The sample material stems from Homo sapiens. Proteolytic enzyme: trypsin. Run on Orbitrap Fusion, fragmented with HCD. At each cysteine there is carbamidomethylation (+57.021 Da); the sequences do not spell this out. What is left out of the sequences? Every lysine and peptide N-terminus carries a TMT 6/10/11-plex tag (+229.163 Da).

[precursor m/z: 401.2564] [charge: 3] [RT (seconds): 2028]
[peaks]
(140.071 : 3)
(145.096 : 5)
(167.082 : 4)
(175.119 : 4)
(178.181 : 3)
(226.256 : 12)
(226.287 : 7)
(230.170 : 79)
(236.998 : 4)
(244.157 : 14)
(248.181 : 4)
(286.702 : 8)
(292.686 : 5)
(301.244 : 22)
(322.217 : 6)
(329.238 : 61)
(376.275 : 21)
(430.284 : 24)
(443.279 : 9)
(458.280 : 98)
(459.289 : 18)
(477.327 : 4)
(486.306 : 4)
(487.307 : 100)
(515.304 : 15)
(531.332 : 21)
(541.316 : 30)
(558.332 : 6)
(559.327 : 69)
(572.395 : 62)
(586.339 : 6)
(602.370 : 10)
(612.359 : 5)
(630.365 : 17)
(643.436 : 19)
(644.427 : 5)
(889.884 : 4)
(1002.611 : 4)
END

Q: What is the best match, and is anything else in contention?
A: SLEAVPK
Confidence: strong, 90%
Also possible: none

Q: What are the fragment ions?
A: y1 at 376.28; y3 at 572.40; y3++ at 286.70; y4 at 643.44; y4++ at 322.22; y6++ at 443.28; b2 at 430.28; b3 at 559.33; b4 at 630.37; b3-H2O at 541.32; b4-H2O at 612.36; a3 at 531.33; a4 at 602.37; whole tag at 230.17

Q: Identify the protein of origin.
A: TBC1 domain family member 2A (TBC1D2, Q9BYX2), residues 40 to 46.

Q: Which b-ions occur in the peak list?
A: b2, b3 and b4.

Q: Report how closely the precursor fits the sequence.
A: Since the calculated m/z is 401.2567, the error works out to -0.8 ppm.